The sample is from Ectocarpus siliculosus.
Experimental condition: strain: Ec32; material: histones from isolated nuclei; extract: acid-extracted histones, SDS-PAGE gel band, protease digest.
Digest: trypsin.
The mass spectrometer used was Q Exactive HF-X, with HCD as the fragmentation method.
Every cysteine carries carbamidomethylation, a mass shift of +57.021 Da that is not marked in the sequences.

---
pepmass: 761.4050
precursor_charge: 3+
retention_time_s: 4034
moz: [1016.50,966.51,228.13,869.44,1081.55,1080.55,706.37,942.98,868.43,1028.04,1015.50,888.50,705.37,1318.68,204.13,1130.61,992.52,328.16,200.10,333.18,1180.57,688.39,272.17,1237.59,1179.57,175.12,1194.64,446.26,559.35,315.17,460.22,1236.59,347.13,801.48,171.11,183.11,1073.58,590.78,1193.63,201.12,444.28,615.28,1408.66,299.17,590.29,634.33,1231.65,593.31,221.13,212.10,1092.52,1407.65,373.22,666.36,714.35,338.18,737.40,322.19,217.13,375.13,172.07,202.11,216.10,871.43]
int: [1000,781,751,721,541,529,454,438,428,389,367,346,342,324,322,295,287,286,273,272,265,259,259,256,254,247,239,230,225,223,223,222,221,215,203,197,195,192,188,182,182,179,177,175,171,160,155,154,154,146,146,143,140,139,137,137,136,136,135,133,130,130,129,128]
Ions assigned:
y2 +GK	204.13
y3 +E	333.18
y4 +L	446.26
y5 +L	559.35
y6 +E	688.39
y7 +L	801.48
y8 +S	888.50
y11 +GGA	1073.58
y12 +G	1130.61
y13 +T	1231.65
y14 +S	1318.68
y20 2+	992.52
y21 2+ +A	1028.04
b3 +AGV	228.13
b4 +A	299.17
y3-H2O	315.17
b21-H2O 2+	966.51
int GGG	172.07
int TGG	216.10
int ISH	338.18
Peptide: AGVASQISHISTGGGASLELLEGK
How sure: firm, 99%
Modifications: none | Formula: C97H164N28O35 | Calculated mass: 2281.1914 Da | Mass error: +0.8 ppm | Share of listed intensity explained: 34% | Organism: Ectocarpus siliculosus | Measured neutral mass: 2281.193 Da